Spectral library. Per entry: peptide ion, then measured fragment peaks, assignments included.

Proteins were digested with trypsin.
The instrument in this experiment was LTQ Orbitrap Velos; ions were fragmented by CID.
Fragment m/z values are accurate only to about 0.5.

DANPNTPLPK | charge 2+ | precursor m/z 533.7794
963.62|2
962.54|7
920.53|2
919.54|3
911.54|2
881.58|2 [y8+i]
880.55|7 [y8]
868.39|2
867.47|9
866.42|16
824.54|2 [b8+i]
823.39|10 [b8]
806.47|3 [b8-17]
805.41|2 [b8-18]
767.47|23 [y7+i]
766.46|100 [y7]
749.52|3
748.46|3 [y7-18]
737.45|1
704.43|2
703.43|4
669.40|2
666.52|2
662.54|2
613.28|5 [b6]
555.34|3 [y5]
525.75|4
524.98|73 [precursor-18^2]
522.46|1
521.44|2
519.39|2
518.50|2
517.40|2
516.35|23
515.54|12
513.34|1
512.23|2 [b5]
507.95|2
507.09|2
506.18|2
501.43|1
495.37|2
489.21|2
481.61|5
476.23|2 [y9^2]
474.90|2
467.41|2
454.31|6 [y4]
447.21|3
441.85|3
440.79|76 [y8^2]
432.03|8 [y8-18^2]
423.45|2
383.81|10 [y7^2]
363.12|2
346.32|2
301.09|12 [b3]
283.10|2 [b3-18]
273.05|2
244.11|7 [y2]
200.08|3
187.02|3 [b2]
183.01|2
159.08|2
Estimated confidence: very strong, 99%

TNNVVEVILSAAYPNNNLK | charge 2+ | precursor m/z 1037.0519
1927.90|5 [b18+i]
1926.99|5 [b18]
1717.82|6
1716.80|10
1699.88|4 [b16]
1460.74|8
1459.83|13
1442.93|5
1389.60|6
1388.78|7
1375.78|33 [b13+i]
1374.66|53 [b13]
1368.34|5
1358.63|4
1357.69|14
1356.78|19 [b13-18]
1340.74|6
1318.72|7 [y12+i]
1317.72|9 [y12]
1276.59|8
1275.73|13
1253.76|9
1244.37|5
1217.20|5
1212.65|20 [b12+i]
1211.63|48 [b12]
1205.73|10 [y11+i]
1204.64|15 [y11]
1194.77|9
1193.80|15
1161.85|7
1160.71|5
1140.56|6 [b11]
1123.57|10
1122.61|21 [b11-18]
1099.79|5
1092.52|13 [y10+i]
1091.62|26 [y10]
1069.46|8 [b10]
1063.21|5
1019.27|7
1011.20|5
1009.53|9
1005.53|14 [y9+i]
1004.48|24 [y9]
997.58|12
996.92|5
983.57|8 [b9+i]
982.55|13 [b9]
965.60|8 [b9-17]
934.49|10 [y8+i]
933.42|42 [y8]
914.50|5
896.60|4
869.41|10 [b8]
863.44|21 [y7+i]
862.41|72 [y7]
852.55|7 [b8-17]
820.45|8
739.56|6
700.38|26 [y6+i]
699.38|100 [y6]
682.44|5 [y6-17]
357.20|4 [y3-17]
Estimated confidence: very strong, 99%

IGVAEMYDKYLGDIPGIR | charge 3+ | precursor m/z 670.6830
1455.66|4 [b13]
1283.70|4 [b11]
1172.69|4
1171.58|14 [b10+i]
1170.58|20 [b10]
1058.49|3
1042.47|3
1007.64|6 [b9]
950.15|12
949.25|28 [y17^2]
920.84|18 [y16^2]
890.83|5
880.57|5
879.29|5 [b8]
872.07|14
871.22|55 [y15^2]
841.54|6 [y8+i]
840.52|13 [y8]
836.44|9
835.67|32 [y14^2]
785.93|12
785.12|36 [b14^2]
776.62|5
771.99|11
771.18|51 [y13^2]
764.39|8 [b7]
729.45|21
728.50|93
727.43|100 [y7]
719.42|5 [b13-18^2]
705.65|22 [y12^2]
683.23|3
662.54|4
661.62|7
659.26|5
658.65|4
653.42|18 [y6-17]
652.52|7
643.50|6
642.53|29 [b11^2]
638.73|4
633.25|6
629.42|5
628.53|27
627.24|3
624.10|7 [y11^2]
621.53|4
619.70|4
614.88|4
613.92|6
601.32|5 [b6]
585.96|20 [b10^2]
583.32|3 [b6-18]
577.45|7
576.67|4
571.94|20
566.47|5 [y10^2]
556.37|8 [y5+i]
555.35|32 [y5]
470.32|4 [b5]
443.27|13 [y4+i]
442.28|80 [y4]
425.24|5 [y4-17]
420.72|4
Estimated confidence: very strong, 99%

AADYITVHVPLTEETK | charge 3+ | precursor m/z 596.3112
970.58|2
916.55|1 [y8]
871.46|2 [b8]
863.56|1
858.70|7 [y15^2]
823.99|3
823.15|100 [y14^2]
818.45|3 [y7+i]
817.43|9 [y7]
814.15|4
781.42|3
765.63|22 [y13^2]
762.53|2
761.75|1
753.61|1
720.43|2
719.52|1
718.66|1
684.11|24 [y12^2]
663.05|1
662.18|2
643.89|1
627.52|20 [y11^2]
607.40|1
587.53|3
586.67|2
584.80|1
584.07|3
579.29|1
578.28|2
577.09|5 [y10^2]
576.19|2
574.39|1
572.82|2
549.12|1
535.31|1
534.33|4
527.37|3 [y9^2]
506.30|2
490.51|1
485.67|1
471.91|2
436.35|3 [b8^2]
421.17|2 [b4]
409.29|4 [y7^2]
393.20|3 [a4]
258.05|2 [b3]
Estimated confidence: very strong, 99%